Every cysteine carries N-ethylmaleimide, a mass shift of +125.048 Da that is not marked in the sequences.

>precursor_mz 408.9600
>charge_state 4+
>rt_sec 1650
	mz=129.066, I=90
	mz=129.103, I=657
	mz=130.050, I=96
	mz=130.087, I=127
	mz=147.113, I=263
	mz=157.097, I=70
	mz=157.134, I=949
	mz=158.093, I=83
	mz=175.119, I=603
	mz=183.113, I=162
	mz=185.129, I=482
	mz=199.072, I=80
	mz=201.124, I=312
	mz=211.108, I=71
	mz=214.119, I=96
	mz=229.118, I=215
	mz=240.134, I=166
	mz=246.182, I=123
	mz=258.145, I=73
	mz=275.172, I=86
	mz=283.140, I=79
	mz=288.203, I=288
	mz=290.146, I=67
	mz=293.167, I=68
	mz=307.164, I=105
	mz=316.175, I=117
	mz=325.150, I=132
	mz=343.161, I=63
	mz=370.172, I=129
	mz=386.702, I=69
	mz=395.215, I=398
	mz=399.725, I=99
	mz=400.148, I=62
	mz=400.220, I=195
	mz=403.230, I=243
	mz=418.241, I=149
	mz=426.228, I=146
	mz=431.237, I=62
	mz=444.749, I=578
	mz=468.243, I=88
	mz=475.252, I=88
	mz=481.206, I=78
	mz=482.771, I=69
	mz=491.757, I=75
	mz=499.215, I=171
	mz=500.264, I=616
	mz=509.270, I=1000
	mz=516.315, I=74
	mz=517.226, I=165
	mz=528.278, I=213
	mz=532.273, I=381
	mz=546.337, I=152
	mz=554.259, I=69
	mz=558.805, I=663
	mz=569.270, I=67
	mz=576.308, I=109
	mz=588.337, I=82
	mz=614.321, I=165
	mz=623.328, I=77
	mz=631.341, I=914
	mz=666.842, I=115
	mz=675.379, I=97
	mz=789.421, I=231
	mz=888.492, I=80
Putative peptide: VGGSSEVEVNEKKDR (confident)
Formula: C66H113N21O27; Theoretical neutral mass: 1631.8115 Da; Explained intensity: 55%; Bond coverage: 13 of 14; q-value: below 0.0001; Species: Drosophila melanogaster; Residues whose order the peaks leave open: V1-G2
Peak annotations:
129.103	a2
157.097	b2
158.093	y1-NH3
175.119	y1
201.124	int(EV-CO)
211.108	int(EV-H2O)
214.119	b3
229.118	int(EV)
240.134	int(EK-H2O)
258.145	int(EK)
283.140	b4-H2O
290.146	y2
325.150	int(EVN-H2O)
343.161	int(EVN)
370.172	b5-H2O
386.702	y6-NH3²⁺
395.215	y6²⁺
418.241	y3
444.749	y7²⁺
499.215	b6-H2O
500.264	y8-H2O²⁺
509.270	y8²⁺
517.226	b6
546.337	y4
558.805	y9²⁺
614.321	y10-H2O²⁺
623.328	y10²⁺
666.842	y11²⁺
675.379	y5
789.421	y6
888.492	y7

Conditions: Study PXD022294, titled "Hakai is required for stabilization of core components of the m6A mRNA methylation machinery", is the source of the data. The sample derives from Drosophila melanogaster. Sample conditions: strain: S2R+; material: cells; genotype: control knockdown (lacZ dsRNA). Digestion was done with trypsin. Acquisition details: instrument Q Exactive Plus, fragmentation HCD.